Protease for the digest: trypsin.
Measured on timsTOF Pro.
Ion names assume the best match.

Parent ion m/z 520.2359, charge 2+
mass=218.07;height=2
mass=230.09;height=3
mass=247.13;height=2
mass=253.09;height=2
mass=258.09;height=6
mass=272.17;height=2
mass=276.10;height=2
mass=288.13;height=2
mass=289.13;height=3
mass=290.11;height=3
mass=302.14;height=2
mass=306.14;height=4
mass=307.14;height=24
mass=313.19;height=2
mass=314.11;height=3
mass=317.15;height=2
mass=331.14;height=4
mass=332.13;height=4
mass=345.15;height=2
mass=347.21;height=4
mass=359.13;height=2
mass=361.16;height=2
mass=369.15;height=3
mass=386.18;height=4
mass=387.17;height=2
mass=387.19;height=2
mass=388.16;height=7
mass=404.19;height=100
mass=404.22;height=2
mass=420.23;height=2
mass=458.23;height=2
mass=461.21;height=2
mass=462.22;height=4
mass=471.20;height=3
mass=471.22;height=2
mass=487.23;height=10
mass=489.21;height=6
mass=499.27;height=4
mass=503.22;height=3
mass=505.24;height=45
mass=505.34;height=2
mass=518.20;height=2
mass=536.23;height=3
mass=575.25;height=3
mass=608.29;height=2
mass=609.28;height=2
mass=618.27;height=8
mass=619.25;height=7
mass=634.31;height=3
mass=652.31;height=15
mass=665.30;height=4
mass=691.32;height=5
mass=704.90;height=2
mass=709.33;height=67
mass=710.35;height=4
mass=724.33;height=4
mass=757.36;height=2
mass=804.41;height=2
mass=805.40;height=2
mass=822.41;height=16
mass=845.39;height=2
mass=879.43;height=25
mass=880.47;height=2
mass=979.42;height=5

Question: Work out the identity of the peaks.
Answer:
m/z 307.14: y2 +C[Carbamidomethyl]K
m/z 404.19: y3 +P
m/z 505.24: y4 +T
m/z 652.31: y5 +F
m/z 709.33: y6 +G
m/z 822.41: y7 +L
m/z 879.43: y8 +G
m/z 331.14: b3 +C[Carbamidomethyl]GL
m/z 388.16: b4 +G
m/z 290.11: y2-NH3
m/z 386.18: y3-H2O
m/z 387.17: y3-NH3
m/z 487.23: y4-H2O
m/z 691.32: y6-H2O
m/z 804.41: y7-H2O
m/z 618.27: b6-H2O
m/z 306.14: internal GFT
m/z 359.13: internal TPC[Carbamidomethyl]

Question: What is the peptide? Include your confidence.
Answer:
1) C[Carbamidomethyl]GLGFTPC[Carbamidomethyl]K, confident

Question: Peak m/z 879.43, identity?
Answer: It is y8 at m/z 879.43: the last 8 residues (GLGFTPCK), charge 1+.

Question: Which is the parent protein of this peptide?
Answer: Very low-density lipoprotein receptor-like (lrp13, A0A8C9ZWA4, Sander lucioperca), residues 30 to 38.

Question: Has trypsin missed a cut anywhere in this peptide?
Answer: Zero missed sites.

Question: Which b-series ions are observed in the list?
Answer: b3 and b4.